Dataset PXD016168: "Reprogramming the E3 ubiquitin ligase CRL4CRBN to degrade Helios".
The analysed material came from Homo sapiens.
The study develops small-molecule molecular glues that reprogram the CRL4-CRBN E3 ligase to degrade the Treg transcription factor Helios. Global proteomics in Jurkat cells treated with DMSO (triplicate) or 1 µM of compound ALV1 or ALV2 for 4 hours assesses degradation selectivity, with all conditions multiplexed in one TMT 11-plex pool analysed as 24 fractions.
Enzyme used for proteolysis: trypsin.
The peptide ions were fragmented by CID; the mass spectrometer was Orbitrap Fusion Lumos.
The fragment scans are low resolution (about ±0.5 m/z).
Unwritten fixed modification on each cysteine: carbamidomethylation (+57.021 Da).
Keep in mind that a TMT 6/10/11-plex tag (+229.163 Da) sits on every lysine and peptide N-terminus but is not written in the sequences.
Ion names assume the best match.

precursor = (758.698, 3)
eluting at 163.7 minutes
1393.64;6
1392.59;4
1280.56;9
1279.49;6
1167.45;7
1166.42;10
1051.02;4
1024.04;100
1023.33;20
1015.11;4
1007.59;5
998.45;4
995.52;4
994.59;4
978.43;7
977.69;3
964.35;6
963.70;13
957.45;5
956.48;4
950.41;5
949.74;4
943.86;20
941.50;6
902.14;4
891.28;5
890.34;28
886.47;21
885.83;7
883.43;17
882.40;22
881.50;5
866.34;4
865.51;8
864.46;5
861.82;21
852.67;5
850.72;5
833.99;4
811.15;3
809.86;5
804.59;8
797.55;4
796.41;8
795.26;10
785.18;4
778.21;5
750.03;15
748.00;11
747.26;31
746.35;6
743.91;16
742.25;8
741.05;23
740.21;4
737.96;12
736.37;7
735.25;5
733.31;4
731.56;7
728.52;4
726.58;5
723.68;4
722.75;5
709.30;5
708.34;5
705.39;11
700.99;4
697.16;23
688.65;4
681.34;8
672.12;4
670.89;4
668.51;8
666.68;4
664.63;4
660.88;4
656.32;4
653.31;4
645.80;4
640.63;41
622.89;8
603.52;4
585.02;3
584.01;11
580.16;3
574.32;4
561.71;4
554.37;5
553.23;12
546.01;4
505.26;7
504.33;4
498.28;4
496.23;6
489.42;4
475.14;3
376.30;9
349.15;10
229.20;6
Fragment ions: y3 +SSR = 349.15, y4 +F = 496.23, y5 +G = 553.23, y6 +Q = 681.34, y7 +N = 795.26, y8 +S = 882.40, y9 +L = 995.52, y9++ = 498.28, b8 = 1166.42, b9 +L = 1279.49, b9++ = 640.63, b10 +L = 1392.59, b10++ = 697.16, b13++ +SNQ = 861.82, b14++ +G = 890.34, b15++ +F = 963.70, a5 = 747.26, y5 iso1 = 554.37, b8 iso1 = 1167.45
Proposed peptide: VSEN(deam)DFEDLLSNQGFSSR
Estimated confidence: good, 85%
PTMs: deamidation on N4
Calculated mass: 2273.0651 Da
Bonds covered: 8 of 17
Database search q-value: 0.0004
Neutral mass: 2273.072 Da